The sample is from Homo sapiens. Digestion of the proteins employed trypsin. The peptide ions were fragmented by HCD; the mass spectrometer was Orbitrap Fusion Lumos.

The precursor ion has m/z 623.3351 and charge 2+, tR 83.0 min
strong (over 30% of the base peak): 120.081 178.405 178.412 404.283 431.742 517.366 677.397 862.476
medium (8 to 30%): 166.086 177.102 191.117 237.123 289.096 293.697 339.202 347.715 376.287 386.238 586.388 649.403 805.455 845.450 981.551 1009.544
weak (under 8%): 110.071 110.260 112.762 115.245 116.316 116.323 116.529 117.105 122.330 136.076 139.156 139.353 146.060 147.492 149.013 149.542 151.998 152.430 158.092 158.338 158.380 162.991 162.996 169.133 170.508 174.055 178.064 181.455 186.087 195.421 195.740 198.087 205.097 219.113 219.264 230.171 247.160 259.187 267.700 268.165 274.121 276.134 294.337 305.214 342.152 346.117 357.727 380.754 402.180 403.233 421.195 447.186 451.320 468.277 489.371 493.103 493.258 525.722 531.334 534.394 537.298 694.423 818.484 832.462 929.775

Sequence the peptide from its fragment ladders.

Charge 2+ and m/z 623.3351 put the neutral mass of the precursor at 1244.656 Da.

The b-ion series, read from the N-terminus, with a start of 1.007 (one proton):
b1 404.283: +403.276 = V with the terminal +304.21
b2 517.366: +113.083 = L/I
b3 677.397: +160.031 = C(+57.02)
b4 805.455: +128.058 = Q
b5 862.476: +57.021 = G
b6 1009.544: +147.068 = F
Final b -> MH+ less water: 218.11 = a gap, perhaps A + F

Combined: [TMTpro]-VLC[Carbamidomethyl]QGF(218.11 Da). These steps give only the mass of each gap. L = Leu or Ile.

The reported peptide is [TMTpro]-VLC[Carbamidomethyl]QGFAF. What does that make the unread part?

218.11 = AF (calculated 218.106)
The whole peptide comes to 1244.655 Da, against 1244.656 measured.

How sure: confident
Peak labels: 862.476 (b(5)+), 120.081 (immonium F), 517.366 (b(2)+), 404.283 (b(1)+), 677.397 (b(3)+), 237.123 (y(2)+), 166.086 (y(1)+), 805.455 (b(4)+), 981.551 (a(6)+), 376.287 (a(1)+), 289.096 (int(C[Carbamidomethyl]Q)), 1009.544 (b(6)+), 177.102 (int(GF-CO)), 649.403 (a(3)+), 845.450 (b(5)-NH3+), 305.214 (whole tag), 186.087 (int(QG)), 346.117 (int(C[Carbamidomethyl]QG)), 489.371 (a(2)+), 205.097 (int(GF)), 219.113 (y(2)-H2O+), 402.180 (int(LC[Carbamidomethyl]Q)), 276.134 (int(GFA)), 274.121 (int(LC[Carbamidomethyl])), 158.092 (int(QG-CO))